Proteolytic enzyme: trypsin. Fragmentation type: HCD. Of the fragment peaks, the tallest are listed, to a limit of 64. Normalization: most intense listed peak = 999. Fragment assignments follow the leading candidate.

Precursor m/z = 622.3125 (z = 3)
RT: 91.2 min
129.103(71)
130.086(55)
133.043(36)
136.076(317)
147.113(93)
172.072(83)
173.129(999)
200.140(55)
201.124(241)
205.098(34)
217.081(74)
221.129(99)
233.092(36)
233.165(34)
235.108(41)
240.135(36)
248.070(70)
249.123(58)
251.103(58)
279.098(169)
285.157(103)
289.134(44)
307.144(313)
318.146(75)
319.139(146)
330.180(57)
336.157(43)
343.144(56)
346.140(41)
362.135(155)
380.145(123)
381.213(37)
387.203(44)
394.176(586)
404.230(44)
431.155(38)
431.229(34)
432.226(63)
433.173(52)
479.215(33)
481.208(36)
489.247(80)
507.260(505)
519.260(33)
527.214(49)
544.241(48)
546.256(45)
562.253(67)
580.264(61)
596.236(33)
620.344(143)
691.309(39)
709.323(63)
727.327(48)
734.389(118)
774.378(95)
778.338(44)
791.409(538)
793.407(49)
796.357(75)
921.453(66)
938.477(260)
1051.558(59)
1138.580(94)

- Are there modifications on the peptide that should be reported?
  Yes. The peptide carries the following: carbamidomethylation on C15.

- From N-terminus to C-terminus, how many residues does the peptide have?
  Residue count: 16.

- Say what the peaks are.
  y1 +K at 147.113, y2 +C[Carbamidomethyl] at 307.144, y3 +S at 394.176, y4 +L at 507.260, y5 +I at 620.344, y6 +N at 734.389, y7 +G at 791.409, y8 +F at 938.477, y9 +L at 1051.558, b2 +SI at 201.124, b4 +YD at 479.215, b5 +T at 580.264, b6 +F at 727.327, y1-H2O at 129.103, y1-NH3 at 130.086, y2-H2O at 289.134, y4-H2O at 489.247, y7-NH3 at 774.378, y7-H2O²⁺ at 387.203, y8-NH3 at 921.453, b5-H2O at 562.253, b6-H2O at 709.323, b7-H2O at 796.357, a2 at 173.129, internal GN at 172.072, internal FG at 205.098, internal DT at 217.081, internal TF-CO at 221.129, internal FS at 235.108, internal SC[Carbamidomethyl] at 248.070, internal TF at 249.123, internal YD-CO at 251.103, internal YD at 279.098, internal GNI at 285.157, internal TFS-H2O at 318.146, internal FGN at 319.139, internal TFS at 336.157, internal YDT-H2O at 362.135, internal YDT at 380.145, internal LFGN at 432.226, internal YDTF at 527.214, immonium C(cam) at 133.043, immonium Y at 136.076

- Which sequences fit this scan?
  SIYDTFSLFGNILSC[Carbamidomethyl]K
Confidence: 99%

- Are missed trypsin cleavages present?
  No site was missed.

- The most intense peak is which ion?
  It is a2 at m/z 173.129: the first 2 residues (SI), charge 1+, minus CO.

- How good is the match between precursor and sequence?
  Theoretical m/z 622.3098; mass error +4.3 ppm.